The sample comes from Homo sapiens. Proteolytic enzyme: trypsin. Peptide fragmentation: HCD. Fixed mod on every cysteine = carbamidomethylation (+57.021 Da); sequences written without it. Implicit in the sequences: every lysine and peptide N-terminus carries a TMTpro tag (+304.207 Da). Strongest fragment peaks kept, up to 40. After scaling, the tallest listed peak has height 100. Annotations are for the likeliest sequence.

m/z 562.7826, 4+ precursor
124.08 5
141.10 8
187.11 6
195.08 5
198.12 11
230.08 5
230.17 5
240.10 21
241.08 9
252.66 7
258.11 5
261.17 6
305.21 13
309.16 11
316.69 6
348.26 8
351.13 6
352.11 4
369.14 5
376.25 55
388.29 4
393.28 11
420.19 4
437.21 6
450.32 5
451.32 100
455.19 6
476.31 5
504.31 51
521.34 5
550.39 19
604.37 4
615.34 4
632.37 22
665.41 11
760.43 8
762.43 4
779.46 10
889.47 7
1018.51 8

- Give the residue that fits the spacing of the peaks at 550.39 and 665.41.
  A difference of 115.02 is observed; it matches aspartate (D), residue mass 115.03.

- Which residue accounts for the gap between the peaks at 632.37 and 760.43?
  The spacing comes out at 128.06. That corresponds to glutamine (Q), residue mass 128.06.

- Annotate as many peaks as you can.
  451.32 y1 +K, 550.39 y2 +V, 665.41 y3 +D, 779.46 y4 +N, 376.25 b1 +A, 504.31 b2 +Q, 632.37 b3 +Q, 760.43 b4 +Q, 889.47 b5 +E, 1018.51 b6 +E, 762.43 y4-NH3, 615.34 b3-NH3, 348.26 a1, 476.31 a2, 604.37 a3, 230.08 int. ND, 240.10 int. QE-H2O, 258.11 int. QE, 305.21 whole tag

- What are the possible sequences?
  AQQQEEQGS[+79.9663]VNDVK
ID confidence: very strong
Lower-ranked matches: nothing close

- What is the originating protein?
  Ribosomal biogenesis protein LAS1L (LAS1L, Q9Y4W2), residues 552 to 565.

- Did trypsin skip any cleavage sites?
  None were missed.